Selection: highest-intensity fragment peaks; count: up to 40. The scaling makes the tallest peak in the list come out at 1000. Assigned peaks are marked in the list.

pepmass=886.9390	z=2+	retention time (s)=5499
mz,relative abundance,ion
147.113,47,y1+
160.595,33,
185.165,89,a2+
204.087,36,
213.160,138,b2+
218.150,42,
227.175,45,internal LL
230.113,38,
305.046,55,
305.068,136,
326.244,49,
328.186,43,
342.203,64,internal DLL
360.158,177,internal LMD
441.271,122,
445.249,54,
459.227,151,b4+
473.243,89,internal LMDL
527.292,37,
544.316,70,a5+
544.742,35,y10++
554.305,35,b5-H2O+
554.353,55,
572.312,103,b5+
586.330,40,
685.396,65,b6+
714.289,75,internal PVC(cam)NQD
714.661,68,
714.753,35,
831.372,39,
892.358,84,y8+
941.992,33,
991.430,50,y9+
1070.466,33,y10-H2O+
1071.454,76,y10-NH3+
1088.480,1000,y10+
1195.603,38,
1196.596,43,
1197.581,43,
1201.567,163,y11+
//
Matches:
1) VLMDLLPVC(cam)NQDGGNK (probable)
Modified residues: carbamidomethylation on C9
Elemental formula: C74H125N21O25S2
Intensity explained: 71%
Bonds covered: 7 of 15
Observed mass: 1771.863 Da
Residues the ladder does not order: V1-L2, M3-D4, C9-N15

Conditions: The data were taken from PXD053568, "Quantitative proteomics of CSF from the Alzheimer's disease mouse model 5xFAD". Taxonomy: Mus musculus. Recorded for this sample: material: cerebrospinal fluid. Protease for the digest: trypsin. Tandem mass spectra were obtained on Q Exactive HF by means of HCD fragmentation.